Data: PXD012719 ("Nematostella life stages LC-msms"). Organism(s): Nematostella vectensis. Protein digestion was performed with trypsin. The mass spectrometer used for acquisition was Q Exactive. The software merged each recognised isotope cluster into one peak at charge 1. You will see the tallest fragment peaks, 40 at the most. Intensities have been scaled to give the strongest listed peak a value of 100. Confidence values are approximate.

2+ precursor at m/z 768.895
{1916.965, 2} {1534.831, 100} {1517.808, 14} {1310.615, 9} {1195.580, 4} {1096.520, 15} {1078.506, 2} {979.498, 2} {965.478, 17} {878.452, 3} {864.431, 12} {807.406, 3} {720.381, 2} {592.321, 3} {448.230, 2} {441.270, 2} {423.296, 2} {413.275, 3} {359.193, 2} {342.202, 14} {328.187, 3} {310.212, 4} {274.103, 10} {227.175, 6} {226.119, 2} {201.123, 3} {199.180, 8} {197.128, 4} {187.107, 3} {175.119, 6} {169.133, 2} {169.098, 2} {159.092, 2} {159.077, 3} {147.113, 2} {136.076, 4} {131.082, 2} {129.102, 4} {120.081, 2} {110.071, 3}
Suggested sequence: ILDVMTGSQGNFVR [very high]
Molecular formula: C66H109N19O21S
Theoretical neutral mass: 1535.7766 Da
Bonds covered: 9 of 13
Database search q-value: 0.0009
Measured neutral mass: 1535.775 Da
Cleavage: one end was not made by the enzyme
Marked peaks:
{1916.965, 2} [unknown] {1534.831, 100} [unknown] {1517.808, 14} [unknown] {1310.615, 9} [y12] {1195.580, 4} [y11] {1096.520, 15} [y10] {1078.506, 2} [y10-H2O] {979.498, 2} [unknown] {965.478, 17} [y9] {878.452, 3} [unknown] {864.431, 12} [y8] {807.406, 3} [y7] {720.381, 2} [y6] {592.321, 3} [y5] {448.230, 2} [unknown] {441.270, 2} [b4] {423.296, 2} [unknown] {413.275, 3} [a4] {359.193, 2} [unknown] {342.202, 14} [b3] {328.187, 3} [int LDV] {310.212, 4} [unknown] {274.103, 10} [unknown] {227.175, 6} [b2] {226.119, 2} [unknown] {201.123, 3} [unknown] {199.180, 8} [a2] {197.128, 4} [unknown] {187.107, 3} [unknown] {175.119, 6} [y1] {169.133, 2} [unknown] {169.098, 2} [unknown] {159.092, 2} [unknown] {159.077, 3} [unknown] {147.113, 2} [unknown] {136.076, 4} [unknown] {131.082, 2} [unknown] {129.102, 4} [unknown] {120.081, 2} [imm F] {110.071, 3} [unknown]